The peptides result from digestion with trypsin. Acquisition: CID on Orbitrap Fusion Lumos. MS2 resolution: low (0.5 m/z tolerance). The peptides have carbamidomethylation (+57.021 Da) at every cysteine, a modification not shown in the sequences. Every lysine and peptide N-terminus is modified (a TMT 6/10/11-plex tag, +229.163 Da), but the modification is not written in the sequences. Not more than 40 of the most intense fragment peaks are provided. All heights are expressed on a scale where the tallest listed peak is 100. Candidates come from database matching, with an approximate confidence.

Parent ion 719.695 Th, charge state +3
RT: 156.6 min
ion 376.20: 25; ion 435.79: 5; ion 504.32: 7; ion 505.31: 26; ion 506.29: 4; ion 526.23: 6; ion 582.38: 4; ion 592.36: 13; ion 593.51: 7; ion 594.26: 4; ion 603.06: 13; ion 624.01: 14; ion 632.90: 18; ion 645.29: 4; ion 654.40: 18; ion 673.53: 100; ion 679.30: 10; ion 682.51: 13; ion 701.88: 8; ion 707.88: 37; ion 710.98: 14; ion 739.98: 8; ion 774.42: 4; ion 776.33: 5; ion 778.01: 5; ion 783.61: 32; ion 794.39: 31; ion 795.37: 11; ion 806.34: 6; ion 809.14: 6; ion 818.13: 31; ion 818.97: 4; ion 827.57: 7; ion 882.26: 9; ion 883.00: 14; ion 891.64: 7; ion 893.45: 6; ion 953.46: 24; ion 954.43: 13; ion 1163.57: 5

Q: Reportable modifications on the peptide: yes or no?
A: No, none to report.

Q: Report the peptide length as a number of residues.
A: A total of 15 residues.

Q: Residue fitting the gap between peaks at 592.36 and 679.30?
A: The gap equals 86.94 and corresponds to serine (S), which has a residue mass of 87.03.

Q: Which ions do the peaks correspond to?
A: y1 +K (376.20) | y2 +E (505.31) | y3 +S (592.36) | y4 +S (679.30) | y5 +D (794.39) | y6 +V (893.45) | y9++ +PLT (603.06) | b5 (806.34) | b6 +F (953.46) | b7++ +P (526.23) | b8 +L (1163.57) | b8++ (582.38) | b9++ +T (632.90) | b10++ +V (682.51) | b11++ +D (739.98) | b12++ +S (783.61) | b14++ +SE (891.64) | y5-H2O (776.33) | b9-H2O++ (624.01) | b10-H2O++ (673.53) | b12-H2O++ (774.42) | b13-H2O++ (818.13) | y2 13C (506.29) | y5 13C (795.37) | b6 13C (954.43)

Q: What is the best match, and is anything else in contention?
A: TCADEFPLTVDSSEK
Est. probability: 0.99

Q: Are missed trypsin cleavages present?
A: None present.

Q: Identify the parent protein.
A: Metalloreductase STEAP4 (Steap4, Q4V8K1), residues 4 to 18.

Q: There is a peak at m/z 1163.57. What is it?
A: The ion at m/z 1163.57 is b8, corresponding to the first 8 residues (TCADEFPL), charge 1+.